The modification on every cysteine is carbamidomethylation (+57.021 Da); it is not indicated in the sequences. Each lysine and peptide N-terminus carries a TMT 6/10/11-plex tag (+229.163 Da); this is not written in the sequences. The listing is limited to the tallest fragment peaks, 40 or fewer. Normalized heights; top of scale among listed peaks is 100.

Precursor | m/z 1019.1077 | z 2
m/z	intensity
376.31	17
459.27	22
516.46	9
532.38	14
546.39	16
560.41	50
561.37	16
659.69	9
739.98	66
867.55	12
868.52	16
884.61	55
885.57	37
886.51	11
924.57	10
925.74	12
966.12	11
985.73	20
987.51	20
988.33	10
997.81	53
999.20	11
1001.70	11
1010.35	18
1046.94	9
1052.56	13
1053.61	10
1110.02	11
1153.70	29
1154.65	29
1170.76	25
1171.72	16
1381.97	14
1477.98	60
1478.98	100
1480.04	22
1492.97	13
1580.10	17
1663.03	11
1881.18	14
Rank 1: TQTPPLGQTPQLGLK
Probability: 99%
Close rivals: none in contention
Molecular formula: C86[13C]8H159N21[15N]2O26 | Mass error: -1.3 ppm | Bonds covered: 9 of 14 | From protein: Eukaryotic translation initiation factor 4 gamma 2 (EIF4G2, P78344) | Protein positions: 506-520
Peak assignments: y1+ = 376.31, y3+ = 546.39, y4+ = 659.69, y6+ = 884.61, y7+ = 985.73, y9+ = 1170.76, y12+ = 1477.98, b2+ = 459.27, b3+ = 560.41, b6+ = 867.55, b7+ = 924.57, b8+ = 1052.56, b9+ = 1153.70, a3+ = 532.38, parent-H2O++ = 1010.35, b3+ iso1 = 561.37, y6+ iso1 = 885.57, b8+ iso1 = 1053.61, y9+ iso1 = 1171.72

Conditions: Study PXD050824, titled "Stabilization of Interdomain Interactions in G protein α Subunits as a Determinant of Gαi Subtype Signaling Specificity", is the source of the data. organism=Homo sapiens. The enzyme used for digestion was trypsin. Instrument and fragmentation method: Orbitrap Fusion, CID. Fragment masses are of low resolution, good to about 0.5 m/z.